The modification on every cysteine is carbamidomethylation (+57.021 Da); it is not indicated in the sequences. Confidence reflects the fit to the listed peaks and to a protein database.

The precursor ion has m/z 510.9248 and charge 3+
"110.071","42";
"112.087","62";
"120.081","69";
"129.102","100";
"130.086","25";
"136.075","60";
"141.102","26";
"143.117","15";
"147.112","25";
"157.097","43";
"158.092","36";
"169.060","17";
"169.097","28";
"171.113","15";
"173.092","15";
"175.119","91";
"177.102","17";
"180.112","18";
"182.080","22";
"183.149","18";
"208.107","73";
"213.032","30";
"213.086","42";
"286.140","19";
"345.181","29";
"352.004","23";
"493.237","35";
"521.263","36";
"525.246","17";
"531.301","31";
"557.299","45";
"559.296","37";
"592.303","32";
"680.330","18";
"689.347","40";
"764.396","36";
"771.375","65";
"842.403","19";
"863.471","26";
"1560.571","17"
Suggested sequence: RGPTFPDAPASSTAR [probable]
PTMs: none; Calculated monoisotopic mass: 1529.7587 Da; Organism: Nitrospira moscoviensis; Order taken from the database: R1-F5, P6-D7, S11-A14
Annotation:
175.119  y1
120.081  immonium F
771.375  b7
112.087  immonium R-NH3
559.296  b5
521.263  y5
158.092  y1-NH3
592.303  y6
531.301  a5
345.181  y7++

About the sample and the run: The biological source of the sample is Nitrospira moscoviensis. The sample: run type: fraction series; strain: M-1; genome: NZ_CP011801.1; material: cells; medium: NOB mineral salts medium with nitrite; setting: membrane bioreactor, steady state; extract: soluble protein fraction, high pH reversed-phase fractionated; fraction: high pH fraction 3. Enzyme used for proteolysis: trypsin. The instrument in this experiment was Q Exactive.